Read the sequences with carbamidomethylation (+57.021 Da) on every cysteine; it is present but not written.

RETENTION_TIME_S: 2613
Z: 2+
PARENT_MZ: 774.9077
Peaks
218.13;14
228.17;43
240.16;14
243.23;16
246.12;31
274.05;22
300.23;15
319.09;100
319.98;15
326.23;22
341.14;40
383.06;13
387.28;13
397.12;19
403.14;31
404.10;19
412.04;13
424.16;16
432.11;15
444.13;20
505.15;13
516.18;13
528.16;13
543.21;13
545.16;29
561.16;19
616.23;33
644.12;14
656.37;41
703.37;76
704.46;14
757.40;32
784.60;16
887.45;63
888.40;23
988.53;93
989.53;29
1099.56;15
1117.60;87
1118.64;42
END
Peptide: TGCIETIASATGIVR
Probability: 99%
Modifications: only the fixed ones | Molecular formula: C64H113N19O23S | Calculated mass: 1547.7977 Da | Error: +2.0 ppm | Explained intensity: 66% | Bond coverage: 10 of 14 | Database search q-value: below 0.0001 | Precursor neutral mass: 1547.801 Da | Stretches of unproven order: T1-C3, I7-A8, V14-R15
Peaks accounted for:
  274.05 y2 +VR
  387.28 y3 +I
  444.13 y4 +G
  545.16 y5 +T
  616.23 y6 +A
  703.37 y7 +S
  887.45 y9 +IA
  988.53 y10 +T
  1117.60 y11 +E
  319.09 b3 +TGC
  432.11 b4 +I
  561.16 b5 +E
  528.16 y5-NH3
  1099.56 y11-H2O
  543.21 b5-H2O
  644.12 b6-H2O
  757.40 b7-H2O or y8-NH3
  704.46 y7 iso1
  888.40 y9 iso1
  989.53 y10 iso1
  1118.64 y11 iso1

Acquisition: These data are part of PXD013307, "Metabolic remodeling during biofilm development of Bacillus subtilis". Taxonomy: Bacillus subtilis subsp. subtilis NCIB 3610 = ATCC 6051 = DSM 10. Sample details: strain: NCIB 3610; material: pellicle biofilm cells; time: 32 h. The proteins were cleaved with trypsin. Fragmentation used: HCD. MS2 resolution: low (0.5 m/z tolerance).